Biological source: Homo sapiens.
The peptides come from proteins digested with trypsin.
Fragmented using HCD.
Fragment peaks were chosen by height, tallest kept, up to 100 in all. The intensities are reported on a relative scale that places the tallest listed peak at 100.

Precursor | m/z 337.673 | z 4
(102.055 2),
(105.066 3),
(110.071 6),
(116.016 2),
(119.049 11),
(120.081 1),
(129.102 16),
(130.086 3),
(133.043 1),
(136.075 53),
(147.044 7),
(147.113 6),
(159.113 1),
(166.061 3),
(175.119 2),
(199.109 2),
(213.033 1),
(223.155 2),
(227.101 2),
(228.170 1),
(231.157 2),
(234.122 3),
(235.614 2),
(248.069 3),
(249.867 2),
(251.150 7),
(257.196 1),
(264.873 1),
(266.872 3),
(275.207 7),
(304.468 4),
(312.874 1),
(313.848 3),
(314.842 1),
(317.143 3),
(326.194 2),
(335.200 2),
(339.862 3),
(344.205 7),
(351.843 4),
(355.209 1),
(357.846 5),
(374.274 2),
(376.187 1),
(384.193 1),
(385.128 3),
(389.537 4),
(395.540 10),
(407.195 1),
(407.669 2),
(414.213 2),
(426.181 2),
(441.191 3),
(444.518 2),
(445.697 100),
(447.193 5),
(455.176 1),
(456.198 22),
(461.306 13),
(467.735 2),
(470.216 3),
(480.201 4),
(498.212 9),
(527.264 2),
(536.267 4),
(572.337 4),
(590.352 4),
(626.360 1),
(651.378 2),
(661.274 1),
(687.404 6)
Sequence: YLHSC[+57.0215]PESVKK (prob. 0.99)
Elemental formula: C59H94N16O18S
Calculated mass: 1346.6653 Da
Matched intensity: 43%
Protein match: 5'-nucleotidase domain-containing protein 1 (NT5DC1, Q5TFE4)
Residues: 193-203
Species: Homo sapiens
Precursor neutral mass: 1346.663 Da
Order not fixed by the main ion series: S4-C5
Marked peaks: E immonium (102.055) | H immonium (110.071) | y(1)-H2O (129.102) | y(1)-NH3 (130.086) | C(cam) immonium (133.043) | Y immonium (136.075) | y(1) (147.113) | y(4)++ (231.157) | y(2)-H2O (257.196) | y(2) (275.207) | y(6)-H2O++ (335.200) | y(6)++ (344.205) | y(9)+++ (357.846) | y(3) (374.274) | internal HSC[+57.0215] (385.128) | y(10)+++ (395.540) | b(3) (414.213) | y(4) (461.306) | y(8)++ (467.735) | internal LHSC[+57.0215] (498.212) | y(9)-H2O++ (527.264) | y(9)++ (536.267) | y(5)-H2O (572.337) | y(5) (590.352) | b(5) (661.274) | y(6) (687.404)